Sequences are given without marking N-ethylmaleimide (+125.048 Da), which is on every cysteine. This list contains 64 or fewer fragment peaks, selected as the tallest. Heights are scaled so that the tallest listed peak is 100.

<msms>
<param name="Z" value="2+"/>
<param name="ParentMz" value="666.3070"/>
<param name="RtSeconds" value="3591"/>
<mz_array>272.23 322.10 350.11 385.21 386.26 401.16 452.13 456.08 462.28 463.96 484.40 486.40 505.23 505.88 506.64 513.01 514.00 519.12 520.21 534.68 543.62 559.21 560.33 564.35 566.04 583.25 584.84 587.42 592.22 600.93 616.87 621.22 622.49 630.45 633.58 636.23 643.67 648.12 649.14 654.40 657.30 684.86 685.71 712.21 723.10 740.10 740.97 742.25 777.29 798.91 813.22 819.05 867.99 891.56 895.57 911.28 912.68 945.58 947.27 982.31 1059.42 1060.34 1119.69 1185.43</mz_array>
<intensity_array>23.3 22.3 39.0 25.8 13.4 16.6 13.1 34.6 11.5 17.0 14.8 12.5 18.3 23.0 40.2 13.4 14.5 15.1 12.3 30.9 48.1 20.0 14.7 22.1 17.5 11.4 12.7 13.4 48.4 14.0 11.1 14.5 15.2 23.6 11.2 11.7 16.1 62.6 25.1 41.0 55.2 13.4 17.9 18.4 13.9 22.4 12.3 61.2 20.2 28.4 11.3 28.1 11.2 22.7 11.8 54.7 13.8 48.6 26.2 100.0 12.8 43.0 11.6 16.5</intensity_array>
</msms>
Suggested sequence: YWYNIQADMK
Chance of being right: 98%
Elemental formula: C62H86N14O17S; Theoretical neutral mass: 1330.6016 Da; Error: -1.6 ppm; Matched intensity: 24%; Cleavages seen: 6 of 9; Precursor neutral mass: 1330.599 Da
Assignments: 322.10 a2, 350.11 b2, 463.96 y4, 513.01 b3, 584.84 y9++, 592.22 y5, 657.30 precursor-H2O++, 723.10 b5-NH3, 740.10 b5, 740.97 b5 iso1, 982.31 y8, 1185.43 b9

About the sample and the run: Proteolysis was carried out with trypsin. The fragmentation method was CID, and the measurements were made on Orbitrap Fusion Lumos. Fragment tolerance: 0.5 m/z.